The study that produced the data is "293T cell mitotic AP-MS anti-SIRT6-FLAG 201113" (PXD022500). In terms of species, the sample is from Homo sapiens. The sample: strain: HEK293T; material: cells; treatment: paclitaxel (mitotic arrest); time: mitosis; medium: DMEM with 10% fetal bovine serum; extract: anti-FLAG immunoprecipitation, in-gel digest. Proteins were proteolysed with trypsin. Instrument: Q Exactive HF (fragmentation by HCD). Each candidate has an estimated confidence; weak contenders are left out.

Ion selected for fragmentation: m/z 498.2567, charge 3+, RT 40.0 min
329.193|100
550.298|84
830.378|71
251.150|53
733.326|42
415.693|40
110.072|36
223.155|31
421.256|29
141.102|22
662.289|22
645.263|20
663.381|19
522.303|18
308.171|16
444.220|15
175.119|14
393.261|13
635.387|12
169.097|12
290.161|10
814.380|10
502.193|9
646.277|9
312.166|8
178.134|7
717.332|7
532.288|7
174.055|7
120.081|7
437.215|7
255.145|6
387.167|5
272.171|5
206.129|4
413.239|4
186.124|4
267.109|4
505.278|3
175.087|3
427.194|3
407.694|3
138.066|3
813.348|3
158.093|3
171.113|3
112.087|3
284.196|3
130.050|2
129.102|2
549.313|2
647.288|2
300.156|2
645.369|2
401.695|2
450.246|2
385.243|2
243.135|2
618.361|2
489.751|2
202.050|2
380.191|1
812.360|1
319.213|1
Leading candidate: HLGLEIPAW(+31.99)DGPR (0.90)
Modifications: dioxidation on W9
Chemical formula: C67H101N19O20
Calculated mass: 1491.7470 Da
Mass error: +0.8 ppm
Bonds covered: 11 of 12
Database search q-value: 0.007
From protein: NAD-dependent protein deacylase sirtuin-6 (SIRT6, Q8N6T7)
Location: 268-280
Organism: Homo sapiens
Observed mass: 1491.748 Da
Order not fixed by the main ion series: H1-L2
Explained peaks:
  175.119 y1
  272.171 y2
  329.193 y3
  444.220 y4
  662.289 y5
  733.326 y6
  830.378 y7
  415.693 y7 2+
  251.150 b2
  308.171 b3
  421.256 b4
  550.298 b5
  663.381 b6
  158.093 y1-NH3
  255.145 y2-NH3
  312.166 y3-NH3
  427.194 y4-NH3
  645.263 y5-NH3
  813.348 y7-NH3
  290.161 b3-H2O
  532.288 b5-H2O
  645.369 b6-H2O
  223.155 a2
  393.261 a4
  522.303 a5
  635.387 a6
  141.102 internal-PA-CO
  169.097 internal-PA
  171.113 internal-LG
  243.135 internal-LE
  284.196 internal-LGL
  300.156 internal-GLE
  387.167 internal-PAW(+31.99)
  413.239 internal-LGLE
  502.193 internal-PAW(+31.99)D
  110.072 immonium H
  112.087 immonium R-NH3